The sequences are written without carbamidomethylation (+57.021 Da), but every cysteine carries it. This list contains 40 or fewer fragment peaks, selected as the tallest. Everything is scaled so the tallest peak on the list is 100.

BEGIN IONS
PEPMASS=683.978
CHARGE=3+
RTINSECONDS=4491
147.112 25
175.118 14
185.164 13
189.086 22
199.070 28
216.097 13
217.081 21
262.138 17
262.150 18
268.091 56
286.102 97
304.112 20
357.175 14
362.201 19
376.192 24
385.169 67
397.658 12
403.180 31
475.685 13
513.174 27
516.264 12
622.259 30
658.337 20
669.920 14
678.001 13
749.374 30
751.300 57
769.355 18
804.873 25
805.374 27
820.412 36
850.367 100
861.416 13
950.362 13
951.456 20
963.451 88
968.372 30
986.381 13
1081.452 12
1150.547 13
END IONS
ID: [+42.0106]-MDHSPTTSSLMASSNVTNK
P(correct): 0.90
Mods: acetylation on the N-terminus
Theoretical neutral mass: 2048.9143 Da
Bond coverage: 7 of 18
Protein match: Heterogeneous nuclear ribonucleoprotein C (LOC115572462, A0A671WNG3)
Measured neutral mass: 2048.912 Da
Labelled peaks: 820.41 (y8), 749.37 (y7), 968.37 (b9-H2O), 513.17 (b4), 147.11 (y1), 951.46 (y9), 362.20 (y3), 986.38 (b9), 397.66 (b7-H2O^2), 1081.45 (b10-H2O)

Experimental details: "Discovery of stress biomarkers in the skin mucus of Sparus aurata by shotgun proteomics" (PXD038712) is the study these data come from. The sample was taken from Sparus aurata. Gilthead seabream were exposed to mild and more intense levels of different stressors (overcrowding, repeated net-handling, hypoxia) in triplicate tanks, with four fish per tank sampled. Skin mucus proteomes were profiled by shotgun proteomics to find minimally invasive stress biomarkers and stress-related pathway changes. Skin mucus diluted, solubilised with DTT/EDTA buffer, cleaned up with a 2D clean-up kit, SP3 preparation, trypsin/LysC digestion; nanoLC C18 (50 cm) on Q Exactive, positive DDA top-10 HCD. Experimental condition: material: skin mucus; treatment: hypoxia. The proteins were cleaved with trypsin. Instrument used: Q Exactive.